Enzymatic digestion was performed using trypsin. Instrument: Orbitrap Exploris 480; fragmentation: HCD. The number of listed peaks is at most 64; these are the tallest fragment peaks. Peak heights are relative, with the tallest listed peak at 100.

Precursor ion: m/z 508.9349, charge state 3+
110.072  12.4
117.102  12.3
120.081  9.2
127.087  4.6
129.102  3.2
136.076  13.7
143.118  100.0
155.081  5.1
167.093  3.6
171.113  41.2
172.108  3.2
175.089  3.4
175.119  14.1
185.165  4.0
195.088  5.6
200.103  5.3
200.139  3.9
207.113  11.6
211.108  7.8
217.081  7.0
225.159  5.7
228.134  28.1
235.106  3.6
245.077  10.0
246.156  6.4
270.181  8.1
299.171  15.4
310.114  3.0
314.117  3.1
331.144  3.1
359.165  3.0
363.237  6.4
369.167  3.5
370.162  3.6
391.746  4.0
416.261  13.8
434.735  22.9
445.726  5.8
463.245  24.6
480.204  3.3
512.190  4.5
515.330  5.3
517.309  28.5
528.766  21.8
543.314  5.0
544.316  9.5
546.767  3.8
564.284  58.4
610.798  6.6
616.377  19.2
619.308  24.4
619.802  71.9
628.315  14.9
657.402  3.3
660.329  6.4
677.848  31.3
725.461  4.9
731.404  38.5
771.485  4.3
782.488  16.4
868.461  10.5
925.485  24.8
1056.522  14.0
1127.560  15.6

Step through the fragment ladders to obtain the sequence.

The precursor ion at m/z 508.9349 carries charge 3+, so its neutral mass is 1523.783 Da.

y ladder, read from the C-terminal end, beginning with water plus a proton (19.018):
y1 175.119: +156.101 = R
y2 246.156: +71.037 = A
y4 416.261: +170.105 = perhaps A + V, or G + L/I (order unknown)
y5 517.309: +101.048 = T
y6 616.377: +99.068 = V
y7 731.404: +115.027 = D
y8 868.461: +137.057 = H
y9 925.485: +57.024 = G
y10 1056.522: +131.037 = M
y11 1127.560: +71.038 = A
MH+ exceeds the last y ion by 397.23, corresponding to an unresolved gap

b ladder from the N-terminus, baseline proton = 1.007:
b2 171.113: +170.106 = perhaps A + V, or G + L/I (order unknown)
b3 270.181: +99.068 = V

From b 270.181, y 1127.560 and the neutral mass: 128.06 = Q

What the steps support is [170.106]VQAMGHDVT[170.105]AR; they leave the rest open.

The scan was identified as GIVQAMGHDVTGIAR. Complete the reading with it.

- GI: calculated 170.106, observed 170.106
- GI: calculated 170.106, observed 170.105
Its calculated mass is 1523.788 Da, and the precursor gives 1523.783.

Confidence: confident, 99%
Annotation:
143.118 → a2
619.802 → y12-NH3^2
564.284 → y11^2
171.113 → b2
731.404 → y7
677.848 → y13^2
517.309 → y5
228.134 → int VQ
925.485 → y9
463.245 → y9^2
619.308 → y12-H2O^2
434.735 → y8^2
528.766 → y10^2
616.377 → y6
1127.560 → y11
299.171 → int VQA
628.315 → y12^2
175.119 → y1
1056.522 → y10
416.261 → y4
110.072 → H immonium
868.461 → y8
270.181 → b3
246.156 → y2
195.088 → int GH
200.103 → int QA
200.139 → int VQ-CO
167.093 → int GH-CO
172.108 → int QA-CO
331.144 → int QAM
310.114 → int GHD